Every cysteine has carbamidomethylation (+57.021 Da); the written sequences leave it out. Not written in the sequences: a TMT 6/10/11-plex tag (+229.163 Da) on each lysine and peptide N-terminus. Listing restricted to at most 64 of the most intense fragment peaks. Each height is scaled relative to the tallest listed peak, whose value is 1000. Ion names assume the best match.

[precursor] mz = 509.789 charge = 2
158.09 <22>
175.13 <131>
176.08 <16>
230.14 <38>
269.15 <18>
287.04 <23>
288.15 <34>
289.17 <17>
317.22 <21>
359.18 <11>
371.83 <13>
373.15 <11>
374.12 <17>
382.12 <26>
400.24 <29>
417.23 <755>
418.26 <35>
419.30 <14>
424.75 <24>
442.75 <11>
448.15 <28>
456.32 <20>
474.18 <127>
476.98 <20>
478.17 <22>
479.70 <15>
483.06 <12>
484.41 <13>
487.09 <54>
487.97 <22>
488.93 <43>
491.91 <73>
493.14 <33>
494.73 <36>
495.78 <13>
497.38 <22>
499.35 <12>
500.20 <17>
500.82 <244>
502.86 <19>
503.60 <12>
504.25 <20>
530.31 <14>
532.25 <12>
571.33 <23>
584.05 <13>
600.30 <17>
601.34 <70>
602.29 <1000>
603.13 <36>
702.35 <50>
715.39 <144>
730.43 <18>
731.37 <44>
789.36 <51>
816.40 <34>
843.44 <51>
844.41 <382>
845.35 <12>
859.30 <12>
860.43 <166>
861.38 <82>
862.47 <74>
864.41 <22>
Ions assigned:
175.13 y1 +R
288.15 y2 +L
417.23 y3 +E
702.35 y6 +VAD
317.22 b1 +S
602.29 b4 +VAD
731.37 b5 +E
844.41 b6 +L
158.09 y1-NH3
400.24 y3-NH3
816.40 a6
500.82 precursor-H2O²⁺
418.26 y3 iso1
603.13 b4 iso1
845.35 b6 iso1
Candidates, best first:
- SVADELR (75%)
- STPSLER (25%)
The fragments do not clearly separate these candidates.
Precursor neutral mass: 1017.563 Da

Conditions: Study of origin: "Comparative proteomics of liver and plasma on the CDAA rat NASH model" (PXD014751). organism=Rattus norvegicus. The sample: strain: Han Wistar (RjHan:WI); time: 12 weeks on diet; diet: CDAA and CSAA animals mixed in one TMT plex. Peptides were generated by digestion with trypsin. Tandem mass spectra were obtained on Orbitrap Fusion Lumos by means of CID fragmentation. Fragment masses are of low resolution, good to about 0.5 m/z.